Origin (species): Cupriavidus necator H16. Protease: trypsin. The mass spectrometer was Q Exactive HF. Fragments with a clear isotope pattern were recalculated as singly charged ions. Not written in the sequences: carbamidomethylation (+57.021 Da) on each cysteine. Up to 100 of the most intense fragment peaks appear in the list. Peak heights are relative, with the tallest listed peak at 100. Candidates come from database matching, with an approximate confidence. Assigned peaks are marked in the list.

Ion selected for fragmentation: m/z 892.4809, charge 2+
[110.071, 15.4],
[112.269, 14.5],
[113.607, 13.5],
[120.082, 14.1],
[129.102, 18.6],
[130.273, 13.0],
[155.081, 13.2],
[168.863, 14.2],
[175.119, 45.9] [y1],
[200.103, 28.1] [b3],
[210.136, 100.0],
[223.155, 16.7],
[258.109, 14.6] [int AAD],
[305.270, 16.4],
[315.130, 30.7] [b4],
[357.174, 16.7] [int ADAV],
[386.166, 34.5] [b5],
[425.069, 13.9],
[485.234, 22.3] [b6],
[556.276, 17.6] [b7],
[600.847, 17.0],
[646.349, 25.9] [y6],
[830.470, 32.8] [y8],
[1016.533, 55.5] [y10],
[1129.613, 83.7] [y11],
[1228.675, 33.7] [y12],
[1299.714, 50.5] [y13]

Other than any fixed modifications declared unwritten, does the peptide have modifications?
Modifications to report: none.

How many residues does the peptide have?
Residues: 19.

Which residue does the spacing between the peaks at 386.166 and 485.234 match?
Taking the difference yields 99.068, in agreement with valine (V), residue mass 99.068.

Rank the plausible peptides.
GAADAVAVIADALGSEVVR, confident

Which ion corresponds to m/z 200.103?
m/z 200.103: b3, the first 3 residues (GAA), charge 1+.

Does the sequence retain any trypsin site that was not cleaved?
Count: 0.

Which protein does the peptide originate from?
Response regulator (H16_A3117, Q0K729), residues 234 to 252.

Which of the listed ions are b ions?
b3, b4, b5, b6 and b7.